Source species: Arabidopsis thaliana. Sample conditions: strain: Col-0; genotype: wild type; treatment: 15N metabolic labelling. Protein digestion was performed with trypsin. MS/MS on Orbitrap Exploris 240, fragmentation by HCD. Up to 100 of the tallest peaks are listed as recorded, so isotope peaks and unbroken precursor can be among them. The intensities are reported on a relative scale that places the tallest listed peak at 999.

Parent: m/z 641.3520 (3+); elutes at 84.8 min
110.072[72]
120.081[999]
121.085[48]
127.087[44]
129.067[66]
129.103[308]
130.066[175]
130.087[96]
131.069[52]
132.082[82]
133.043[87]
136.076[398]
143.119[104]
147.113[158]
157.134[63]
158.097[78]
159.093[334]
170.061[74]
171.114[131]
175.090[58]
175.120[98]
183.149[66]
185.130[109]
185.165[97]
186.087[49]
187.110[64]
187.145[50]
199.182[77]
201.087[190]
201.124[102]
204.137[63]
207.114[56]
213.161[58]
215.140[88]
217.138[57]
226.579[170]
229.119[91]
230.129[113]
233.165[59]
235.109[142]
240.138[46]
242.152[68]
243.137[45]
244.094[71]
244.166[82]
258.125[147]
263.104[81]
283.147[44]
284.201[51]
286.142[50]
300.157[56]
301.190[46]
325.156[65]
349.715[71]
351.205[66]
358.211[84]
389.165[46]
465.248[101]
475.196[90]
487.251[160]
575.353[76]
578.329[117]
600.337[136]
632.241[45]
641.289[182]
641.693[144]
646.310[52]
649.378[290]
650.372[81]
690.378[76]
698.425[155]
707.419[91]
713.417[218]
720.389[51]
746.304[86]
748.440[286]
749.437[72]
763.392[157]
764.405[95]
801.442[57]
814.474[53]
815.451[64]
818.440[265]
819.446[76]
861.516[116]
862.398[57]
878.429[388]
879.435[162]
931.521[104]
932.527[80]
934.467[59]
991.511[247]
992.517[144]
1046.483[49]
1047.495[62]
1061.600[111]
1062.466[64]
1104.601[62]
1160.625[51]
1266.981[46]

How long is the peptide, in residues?
17 residues.

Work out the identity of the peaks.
[(147.113, "y1 +K"), (244.166, "y2 +P"), (301.190, "y3 +G"), (358.211, "y4 +G"), (487.251, "y5 +E"), (600.337, "y6 +I"), (763.392, "y7 +Y"), (878.429, "y8 +D"), (991.511, "y9 +L"), (1104.601, "y10 +I"), (575.353, "b5"), (690.378, "b6 +D"), (818.440, "b7 +Q"), (931.521, "b8 +I"), (129.103, "y1-H2O"), (130.087, "y1-NH3"), (244.094, "internal EGG"), (300.157, "internal IEG"), (120.081, "F immonium"), (136.076, "Y immonium"), (121.085, "F immonium isotope"), (819.446, "b7 isotope"), (879.435, "y8 isotope"), (932.527, "b8 isotope"), (992.517, "y9 isotope")]

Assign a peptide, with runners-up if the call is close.
KISFVDQILDYIEGGPK
Estimated confidence: firm
Likely co-fragmented peptide: FDGNSELVAELVALNGFK, charge 3, m/z 641.67; its peaks: b2 263.104, y3 351.205, y4 465.248, y5 578.329, y7 748.440, y8 861.516, b8 862.398, y10 1061.600